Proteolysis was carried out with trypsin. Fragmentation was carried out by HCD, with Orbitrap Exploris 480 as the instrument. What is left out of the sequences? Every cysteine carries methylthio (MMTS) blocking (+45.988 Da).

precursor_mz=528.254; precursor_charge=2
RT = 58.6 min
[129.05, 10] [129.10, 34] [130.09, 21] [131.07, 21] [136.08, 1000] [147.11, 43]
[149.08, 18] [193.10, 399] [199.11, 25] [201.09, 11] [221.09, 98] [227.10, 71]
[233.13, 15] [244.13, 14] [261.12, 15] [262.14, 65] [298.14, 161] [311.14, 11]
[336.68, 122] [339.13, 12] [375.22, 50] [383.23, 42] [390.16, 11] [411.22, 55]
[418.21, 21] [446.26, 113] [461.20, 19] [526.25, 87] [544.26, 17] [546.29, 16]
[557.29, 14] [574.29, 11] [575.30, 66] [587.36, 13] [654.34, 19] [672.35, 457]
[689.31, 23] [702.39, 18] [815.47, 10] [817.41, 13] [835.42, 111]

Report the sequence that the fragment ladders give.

The precursor has m/z 528.254 and charge 2+, which gives a neutral mass of 1054.493 Da.

y ladder (C-terminus first), start = water + proton (19.018):
y1 147.11: +128.09 = K
y2 262.14: +115.03 = D
y3 375.22: +113.08 = L/I
y4 446.26: +71.04 = A
y5 575.30: +129.04 = E
y6 672.35: +97.05 = P
y7 835.42: +163.07 = Y
From: last y ion; to: whole peptide (MH+); difference: 220.08 = a gap, perhaps G + Y

What the steps support is {220.08}YPEALDK; they leave the rest open. I and L are not distinguished.

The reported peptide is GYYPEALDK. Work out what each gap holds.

- GY: calculated 220.085, observed 220.08
Its calculated mass is 1054.497 Da, and the precursor gives 1054.493.

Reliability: 99%
Labelled peaks:
y1-H2O: 129.10
y1-NH3: 130.09
Y immonium: 136.08
y1: 147.11
a2: 193.10
internal PE-CO: 199.11
internal EA: 201.09
b2: 221.09
internal PE: 227.10
internal YP-CO: 233.13
y2-H2O: 244.13
internal YP: 261.12
y2: 262.14
internal PEA: 298.14
y6 2+: 336.68
y3: 375.22
internal YPE: 390.16
internal PEAL: 411.22
y7 2+: 418.21
y4: 446.26
internal YPEA: 461.20
internal PEALD: 526.25
y5-H2O: 557.29
y5: 575.30
y6-H2O: 654.34
y6: 672.35
y7-H2O: 817.41
y7: 835.42